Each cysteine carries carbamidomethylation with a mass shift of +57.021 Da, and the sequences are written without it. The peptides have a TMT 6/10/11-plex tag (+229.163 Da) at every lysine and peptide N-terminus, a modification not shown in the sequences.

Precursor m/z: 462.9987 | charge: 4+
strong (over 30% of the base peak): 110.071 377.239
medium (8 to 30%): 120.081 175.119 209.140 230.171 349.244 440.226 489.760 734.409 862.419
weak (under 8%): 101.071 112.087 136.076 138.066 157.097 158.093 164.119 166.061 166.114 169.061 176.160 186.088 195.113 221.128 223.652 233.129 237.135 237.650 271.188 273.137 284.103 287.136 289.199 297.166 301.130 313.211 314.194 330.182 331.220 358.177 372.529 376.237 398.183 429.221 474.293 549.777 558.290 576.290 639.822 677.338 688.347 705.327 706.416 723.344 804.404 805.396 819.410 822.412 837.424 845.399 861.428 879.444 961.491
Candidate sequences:
1. FPPYHVGQTFDRR (confidence 99%)
Chemical formula: C83[13C]4H126N23[15N]O21; Precursor error: +1.2 ppm; Source protein: Y-box-binding protein 3 (Ybx3, Q9JKB3); Protein positions: 229-241; Species: Mus musculus; Order not shown by the fragments: G7-T9, F10-D11
Ions assigned:
101.071,immonium Q
110.071,immonium H
112.087,immonium R-NH3
120.081,immonium F
136.076,immonium Y
157.097,int. VG
158.093,y1-NH3
166.114,y2^2+
175.119,y1
186.088,int. GQ
195.113,int. PP
209.140,int. HV-CO
230.171,cleaved tag
237.135,int. HV
273.137,int. YH-CO
287.136,int. GQT
297.166,y4^2+
301.130,int. YH
313.211,y2-H2O
314.194,y2-NH3
331.220,y2
349.244,a1
358.177,int. PPY
372.529,y9^3+
377.239,b1
398.183,int. PYH
429.221,y3-NH3
440.226,y7^2+
474.293,b2
489.760,y8^2+
549.777,y9-NH3^2+
558.290,y9^2+
576.290,y4-NH3
639.822,y10^2+
677.338,y5-NH3
688.347,y11^2+
706.416,a4
734.409,b4
805.396,y6-NH3
861.428,y7-H2O
862.419,y7-NH3
879.444,y7
961.491,y8-NH3

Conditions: The sample material stems from Mus musculus. The protease here was trypsin. Spectra from LTQ Orbitrap Elite, fragmentation method HCD.